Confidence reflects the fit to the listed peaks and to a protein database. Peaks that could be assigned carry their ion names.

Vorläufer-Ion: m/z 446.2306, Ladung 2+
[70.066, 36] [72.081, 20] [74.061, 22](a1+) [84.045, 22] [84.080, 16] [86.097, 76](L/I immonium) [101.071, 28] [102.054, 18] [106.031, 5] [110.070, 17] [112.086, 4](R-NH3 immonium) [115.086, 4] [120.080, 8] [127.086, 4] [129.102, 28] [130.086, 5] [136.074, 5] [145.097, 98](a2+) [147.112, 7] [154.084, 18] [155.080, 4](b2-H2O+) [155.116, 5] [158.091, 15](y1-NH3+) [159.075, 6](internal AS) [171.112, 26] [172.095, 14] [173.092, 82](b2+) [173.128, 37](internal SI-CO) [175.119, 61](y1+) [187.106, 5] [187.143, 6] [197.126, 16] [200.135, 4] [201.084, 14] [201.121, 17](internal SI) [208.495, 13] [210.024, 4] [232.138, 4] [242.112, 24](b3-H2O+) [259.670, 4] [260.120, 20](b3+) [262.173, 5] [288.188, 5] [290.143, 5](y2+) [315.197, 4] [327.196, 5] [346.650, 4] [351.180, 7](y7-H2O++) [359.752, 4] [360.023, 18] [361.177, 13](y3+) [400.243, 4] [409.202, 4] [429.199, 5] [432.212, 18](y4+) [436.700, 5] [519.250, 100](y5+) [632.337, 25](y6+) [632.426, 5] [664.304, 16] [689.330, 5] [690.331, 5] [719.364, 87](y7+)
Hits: {"TASISAADR": "99%"}
Matched intensity: 62%
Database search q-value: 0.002
Neutral mass: 890.447 Da
Specificity: one end was not made by the enzyme

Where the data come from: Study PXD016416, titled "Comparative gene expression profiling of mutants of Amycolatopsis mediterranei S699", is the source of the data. Species: Amycolatopsis mediterranei S699. Cells lysed in SDS/DTT buffer with heat-freeze cycles and bead beating, acetone/TCA precipitation, trypsin digestion (in-solution or in-gel), nanoLC C18 reversed-phase with data-dependent MS/MS on an Orbitrap. Sample details: material: cells. Digestion enzyme: trypsin. The spectra were recorded on Q Exactive.